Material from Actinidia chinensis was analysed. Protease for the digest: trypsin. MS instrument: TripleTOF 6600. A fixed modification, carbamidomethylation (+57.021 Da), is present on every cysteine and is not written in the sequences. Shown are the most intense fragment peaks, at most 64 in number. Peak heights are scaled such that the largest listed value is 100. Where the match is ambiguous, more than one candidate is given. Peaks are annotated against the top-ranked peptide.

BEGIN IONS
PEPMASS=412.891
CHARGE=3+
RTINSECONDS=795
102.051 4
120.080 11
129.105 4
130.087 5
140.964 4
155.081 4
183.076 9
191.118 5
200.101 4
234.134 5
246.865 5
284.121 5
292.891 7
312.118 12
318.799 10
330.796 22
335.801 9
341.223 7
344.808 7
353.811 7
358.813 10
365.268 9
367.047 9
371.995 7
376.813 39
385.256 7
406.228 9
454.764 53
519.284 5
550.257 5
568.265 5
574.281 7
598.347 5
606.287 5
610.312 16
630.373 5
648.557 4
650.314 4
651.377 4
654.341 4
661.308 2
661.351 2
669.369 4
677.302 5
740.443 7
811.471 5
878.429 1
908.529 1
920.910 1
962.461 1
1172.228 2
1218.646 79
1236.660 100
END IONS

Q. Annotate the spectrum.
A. y1-NH3 = 130.087, b2-NH3 = 183.076, b2 = 200.101, b3-NH3 = 312.118, y3 = 341.223, y9²⁺ = 454.764, y10²⁺ = 519.284, b6-H2O = 550.257, b6 = 568.265, y5 = 598.347, y6-H2O = 651.377, y7 = 740.443, y8 = 811.471, b9-H2O = 878.429, y9 = 908.529, p = 1236.660

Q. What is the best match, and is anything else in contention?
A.
1) QAEPAAAEKPPK, very high

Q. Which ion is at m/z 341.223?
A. Assignment for m/z 341.223: y3, i.e. the last 3 residues (PPK), charge 1+.

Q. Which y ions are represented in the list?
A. y3, y5, y7, y8, y9 and y10.

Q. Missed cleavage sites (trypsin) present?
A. No, none.